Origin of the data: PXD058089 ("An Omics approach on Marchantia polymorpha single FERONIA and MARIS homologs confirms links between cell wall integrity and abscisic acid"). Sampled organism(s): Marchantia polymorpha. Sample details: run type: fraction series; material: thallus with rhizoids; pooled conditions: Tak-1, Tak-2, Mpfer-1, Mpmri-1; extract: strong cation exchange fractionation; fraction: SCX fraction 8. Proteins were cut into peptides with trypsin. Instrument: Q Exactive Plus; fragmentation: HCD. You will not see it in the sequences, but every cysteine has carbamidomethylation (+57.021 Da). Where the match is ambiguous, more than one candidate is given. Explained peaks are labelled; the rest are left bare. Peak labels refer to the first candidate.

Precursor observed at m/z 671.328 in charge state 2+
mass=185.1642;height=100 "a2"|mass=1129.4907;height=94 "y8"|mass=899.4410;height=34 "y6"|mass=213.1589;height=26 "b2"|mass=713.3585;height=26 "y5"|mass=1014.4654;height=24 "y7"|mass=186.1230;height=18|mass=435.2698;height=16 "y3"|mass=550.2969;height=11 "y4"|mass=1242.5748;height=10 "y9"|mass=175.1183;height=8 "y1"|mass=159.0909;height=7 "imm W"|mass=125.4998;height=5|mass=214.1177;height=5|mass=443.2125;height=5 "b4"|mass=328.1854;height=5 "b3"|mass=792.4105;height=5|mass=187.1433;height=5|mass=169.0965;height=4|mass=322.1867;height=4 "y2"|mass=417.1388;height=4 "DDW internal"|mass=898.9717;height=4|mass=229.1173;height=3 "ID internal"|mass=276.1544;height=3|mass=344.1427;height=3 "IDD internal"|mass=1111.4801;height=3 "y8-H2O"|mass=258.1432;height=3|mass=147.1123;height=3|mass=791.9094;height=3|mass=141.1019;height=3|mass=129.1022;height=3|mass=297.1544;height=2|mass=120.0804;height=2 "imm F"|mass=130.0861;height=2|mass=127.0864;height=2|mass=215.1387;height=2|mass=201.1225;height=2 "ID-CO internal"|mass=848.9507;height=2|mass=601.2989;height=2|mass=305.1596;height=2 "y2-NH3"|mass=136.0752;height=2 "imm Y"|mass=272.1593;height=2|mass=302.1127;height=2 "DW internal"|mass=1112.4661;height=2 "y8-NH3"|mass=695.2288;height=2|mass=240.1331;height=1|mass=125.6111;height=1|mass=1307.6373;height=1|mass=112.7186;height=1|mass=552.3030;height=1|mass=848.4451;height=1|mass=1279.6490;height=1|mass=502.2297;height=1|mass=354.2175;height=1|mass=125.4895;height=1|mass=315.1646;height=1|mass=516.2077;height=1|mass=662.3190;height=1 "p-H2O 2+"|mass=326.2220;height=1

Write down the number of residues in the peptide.
Number of residues: 10.

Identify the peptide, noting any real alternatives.
VIDDWYDLFR
ID confidence: very strong, 99%
Next best: none close

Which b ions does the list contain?
b2, b3 and b4.

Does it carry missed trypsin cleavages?
It has none.